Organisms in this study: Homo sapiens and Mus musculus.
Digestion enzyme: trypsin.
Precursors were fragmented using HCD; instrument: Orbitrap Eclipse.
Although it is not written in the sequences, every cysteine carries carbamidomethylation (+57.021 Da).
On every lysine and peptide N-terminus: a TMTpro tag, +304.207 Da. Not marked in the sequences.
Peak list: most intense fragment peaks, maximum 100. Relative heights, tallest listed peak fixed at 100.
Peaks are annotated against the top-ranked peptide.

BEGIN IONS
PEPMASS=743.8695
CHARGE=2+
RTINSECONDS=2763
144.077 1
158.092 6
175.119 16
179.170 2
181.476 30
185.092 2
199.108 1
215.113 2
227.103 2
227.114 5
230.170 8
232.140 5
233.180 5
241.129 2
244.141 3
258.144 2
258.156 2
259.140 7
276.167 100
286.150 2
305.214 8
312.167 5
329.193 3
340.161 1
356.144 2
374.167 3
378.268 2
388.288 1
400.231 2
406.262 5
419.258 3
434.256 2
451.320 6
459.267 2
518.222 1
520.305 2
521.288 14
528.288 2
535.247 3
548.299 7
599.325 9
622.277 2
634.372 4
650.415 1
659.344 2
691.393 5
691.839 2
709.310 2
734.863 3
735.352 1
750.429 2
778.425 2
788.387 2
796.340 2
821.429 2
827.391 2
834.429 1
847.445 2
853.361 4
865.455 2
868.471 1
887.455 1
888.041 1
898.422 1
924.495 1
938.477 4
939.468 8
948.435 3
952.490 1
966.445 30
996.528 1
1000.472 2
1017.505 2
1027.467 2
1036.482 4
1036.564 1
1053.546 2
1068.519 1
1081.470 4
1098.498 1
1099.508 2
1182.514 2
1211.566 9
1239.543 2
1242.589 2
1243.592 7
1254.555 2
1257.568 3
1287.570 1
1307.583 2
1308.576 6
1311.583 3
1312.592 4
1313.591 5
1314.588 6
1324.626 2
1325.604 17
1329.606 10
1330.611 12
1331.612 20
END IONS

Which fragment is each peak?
[(175.119, "y1"), (276.167, "y2"), (535.247, "y5"), (622.277, "y6"), (709.310, "y7"), (796.340, "y8"), (853.361, "y9"), (966.445, "y10"), (1081.470, "y11"), (406.262, "b1"), (521.288, "b2"), (634.372, "b3"), (691.393, "b4"), (778.425, "b5"), (865.455, "b6"), (952.490, "b7"), (1211.566, "b10"), (158.092, "y1-NH3"), (258.156, "y2-H2O"), (259.140, "y2-NH3"), (374.167, "y3-NH3"), (518.222, "y5-NH3"), (948.435, "y10-H2O"), (847.445, "b6-H2O"), (378.268, "a1"), (750.429, "a5"), (924.495, "a7"), (734.863, "p-H2O 2+"), (735.352, "p-NH3 2+"), (258.144, "LGS internal"), (305.214, "intact tag")]

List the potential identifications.
1) TDLGSSSSGDTR: confident, 99%

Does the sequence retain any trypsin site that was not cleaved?
No.